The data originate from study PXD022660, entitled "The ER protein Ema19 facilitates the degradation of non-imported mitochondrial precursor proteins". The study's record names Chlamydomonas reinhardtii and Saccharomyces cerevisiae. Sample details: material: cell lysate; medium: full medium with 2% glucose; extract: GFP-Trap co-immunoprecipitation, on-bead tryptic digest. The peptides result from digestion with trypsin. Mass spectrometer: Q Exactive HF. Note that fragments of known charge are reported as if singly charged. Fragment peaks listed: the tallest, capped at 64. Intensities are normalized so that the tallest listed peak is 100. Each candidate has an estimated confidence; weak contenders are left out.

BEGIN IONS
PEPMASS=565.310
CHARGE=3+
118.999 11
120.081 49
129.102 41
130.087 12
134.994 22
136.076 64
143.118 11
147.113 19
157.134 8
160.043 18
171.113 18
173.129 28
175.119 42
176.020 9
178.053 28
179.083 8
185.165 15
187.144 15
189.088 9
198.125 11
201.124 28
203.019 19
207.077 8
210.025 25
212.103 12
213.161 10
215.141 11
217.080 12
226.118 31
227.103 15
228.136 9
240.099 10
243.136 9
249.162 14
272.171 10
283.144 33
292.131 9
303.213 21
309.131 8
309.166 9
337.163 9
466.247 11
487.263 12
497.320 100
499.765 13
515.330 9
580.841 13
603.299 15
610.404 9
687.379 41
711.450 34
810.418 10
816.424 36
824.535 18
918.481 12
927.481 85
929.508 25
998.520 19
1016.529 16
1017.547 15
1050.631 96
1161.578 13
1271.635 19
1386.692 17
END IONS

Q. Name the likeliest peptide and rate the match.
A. LGSEEQPEITIPKPR (firm, 99%)

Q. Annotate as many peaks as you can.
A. 175.12 is y1, 272.17 is y2, 497.32 is y4, 249.16 is y4(2+), 610.40 is y5, 711.45 is y6, 824.54 is y7, 1050.63 is y9, 171.11 is b2, 580.84 is y10-H2O(2+), 143.12 is a2

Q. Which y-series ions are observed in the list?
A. y1, y2, y4, y5, y6, y7 and y9.

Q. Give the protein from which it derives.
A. Nuclear protein STH1/NPS1 (STH1, P32597, Saccharomyces cerevisiae), residues 36 to 50.